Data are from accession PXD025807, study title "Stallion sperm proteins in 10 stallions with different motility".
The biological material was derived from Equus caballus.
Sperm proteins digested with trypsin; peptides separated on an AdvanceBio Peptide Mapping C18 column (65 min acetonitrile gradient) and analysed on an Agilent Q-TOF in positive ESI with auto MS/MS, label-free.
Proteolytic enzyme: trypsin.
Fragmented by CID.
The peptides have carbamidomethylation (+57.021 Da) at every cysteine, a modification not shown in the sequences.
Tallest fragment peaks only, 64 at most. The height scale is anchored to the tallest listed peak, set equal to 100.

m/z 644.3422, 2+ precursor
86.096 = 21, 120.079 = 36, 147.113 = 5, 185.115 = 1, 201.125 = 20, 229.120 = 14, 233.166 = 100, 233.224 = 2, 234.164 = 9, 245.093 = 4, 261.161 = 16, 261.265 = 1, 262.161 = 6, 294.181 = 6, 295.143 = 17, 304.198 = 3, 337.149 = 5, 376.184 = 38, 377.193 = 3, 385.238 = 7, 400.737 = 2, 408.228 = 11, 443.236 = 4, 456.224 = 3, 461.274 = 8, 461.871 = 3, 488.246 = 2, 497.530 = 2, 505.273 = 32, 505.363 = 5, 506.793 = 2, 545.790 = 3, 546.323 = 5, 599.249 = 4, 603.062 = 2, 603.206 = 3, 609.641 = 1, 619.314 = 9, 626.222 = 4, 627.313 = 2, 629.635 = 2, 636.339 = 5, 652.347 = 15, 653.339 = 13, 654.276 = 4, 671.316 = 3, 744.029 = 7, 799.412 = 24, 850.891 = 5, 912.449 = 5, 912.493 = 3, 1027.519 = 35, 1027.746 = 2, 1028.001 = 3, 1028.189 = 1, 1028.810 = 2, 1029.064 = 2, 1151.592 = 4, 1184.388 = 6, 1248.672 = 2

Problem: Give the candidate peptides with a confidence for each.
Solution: FIDIFFPNFK
Reliability: 0.99

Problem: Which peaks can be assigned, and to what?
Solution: immonium L/I at 86.10 | immonium F at 120.08 | y1 at 147.11 | int. ID-CO at 201.13 | int. ID at 229.12 | a2 at 233.17 | b2 at 261.16 | y2 at 294.18 | int. FF at 295.14 | b3 at 376.18 | y3 at 408.23 | y4-NH3 at 488.25 | y4 at 505.27 | b5 at 636.34 | y5 at 652.35 | y6 at 799.41 | y7 at 912.49 | y8 at 1027.52